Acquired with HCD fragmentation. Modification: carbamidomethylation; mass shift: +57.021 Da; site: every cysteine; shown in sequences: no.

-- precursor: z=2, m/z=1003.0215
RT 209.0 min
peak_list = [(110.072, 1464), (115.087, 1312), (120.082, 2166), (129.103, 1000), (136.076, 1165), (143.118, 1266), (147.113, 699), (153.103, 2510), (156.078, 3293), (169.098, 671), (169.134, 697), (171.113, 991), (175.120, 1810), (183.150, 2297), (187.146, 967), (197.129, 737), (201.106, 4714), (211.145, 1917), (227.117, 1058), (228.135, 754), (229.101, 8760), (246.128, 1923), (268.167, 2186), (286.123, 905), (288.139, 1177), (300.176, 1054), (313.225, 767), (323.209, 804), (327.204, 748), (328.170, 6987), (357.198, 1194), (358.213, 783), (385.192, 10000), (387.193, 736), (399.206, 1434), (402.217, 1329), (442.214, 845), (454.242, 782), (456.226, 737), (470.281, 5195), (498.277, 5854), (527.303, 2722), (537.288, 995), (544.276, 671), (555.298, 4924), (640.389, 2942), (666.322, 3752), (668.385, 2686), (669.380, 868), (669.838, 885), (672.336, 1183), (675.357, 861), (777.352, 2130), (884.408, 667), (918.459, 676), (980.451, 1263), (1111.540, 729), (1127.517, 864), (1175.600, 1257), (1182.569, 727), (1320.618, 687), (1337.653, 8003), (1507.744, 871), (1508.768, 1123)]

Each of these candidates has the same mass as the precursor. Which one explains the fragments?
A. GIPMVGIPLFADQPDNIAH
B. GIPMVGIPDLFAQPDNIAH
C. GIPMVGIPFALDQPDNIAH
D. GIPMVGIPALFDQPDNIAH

Choice A (GIPMVGIPLFADQPDNIAH). b and y ions matched in the spectrum: 14 for A, 12 for B, 12 for C and 12 for D.

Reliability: almost certain
Matched peaks: [(110.072, "immonium H"), (120.082, "immonium F"), (143.118, "a2"), (153.103, "b2-H2O"), (156.078, "y1"), (171.113, "b2"), (227.117, "y2"), (268.167, "b3"), (288.139, "int. MVG"), (328.170, "int. PMV"), (358.213, "int. PLF"), (385.192, "int. PMVG"), (399.206, "b4"), (454.242, "y4"), (470.281, "a5"), (498.277, "b5"), (527.303, "a6"), (537.288, "b6-H2O"), (544.276, "int. PLFAD"), (555.298, "b6"), (640.389, "a7"), (666.322, "y6"), (668.385, "b7"), (672.336, "int. PLFADQ"), (777.352, "y7-NH3"), (980.451, "y9"), (1127.517, "y10"), (1320.618, "y12-NH3"), (1337.653, "y12"), (1507.744, "y14")]